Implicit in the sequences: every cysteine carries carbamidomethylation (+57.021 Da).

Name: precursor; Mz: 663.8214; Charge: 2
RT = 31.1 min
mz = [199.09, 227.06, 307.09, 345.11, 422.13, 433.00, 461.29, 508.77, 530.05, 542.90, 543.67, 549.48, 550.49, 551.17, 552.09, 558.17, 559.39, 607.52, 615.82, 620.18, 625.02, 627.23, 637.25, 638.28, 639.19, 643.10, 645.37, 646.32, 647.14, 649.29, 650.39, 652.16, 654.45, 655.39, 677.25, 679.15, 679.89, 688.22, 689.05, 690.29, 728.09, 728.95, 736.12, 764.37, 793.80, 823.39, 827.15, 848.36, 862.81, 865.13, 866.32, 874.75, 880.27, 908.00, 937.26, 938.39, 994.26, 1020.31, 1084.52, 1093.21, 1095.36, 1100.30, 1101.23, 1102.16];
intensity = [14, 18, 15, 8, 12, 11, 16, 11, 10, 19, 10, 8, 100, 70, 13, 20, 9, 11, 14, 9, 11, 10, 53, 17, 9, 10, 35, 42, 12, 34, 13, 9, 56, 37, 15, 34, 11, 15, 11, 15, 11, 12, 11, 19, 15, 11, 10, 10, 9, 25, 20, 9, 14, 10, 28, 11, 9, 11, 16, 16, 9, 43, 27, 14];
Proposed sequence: ILYGGSVSGAN[Deamidated]CK (prob. 0.99)
Error: -0.2 ppm | Intensity explained: 36% | Bond coverage: 8 of 12 | Measured neutral mass: 1325.628 Da | Stretches of unproven order: S8-A10, C12-K13
Fragment ions: a2+ (199.09), b2+ (227.06), y2+ (307.09), y3+ (422.13), y11++ (551.17), y6-NH3+ (620.18), y6+ (637.25), y6+ 13C (638.28), precursor-H2O++ (654.45), b7+ (690.29), y7+ (736.12), y8+ (823.39), y9+ (880.27), y10+ (937.26), y10+ 13C (938.39), b11+ (1020.31), y11+ (1100.30), y11+ 13C (1101.23)

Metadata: The peptides come from proteins digested with trypsin. Note that fragmentation was by CID. Fragment tolerance: 0.5 m/z.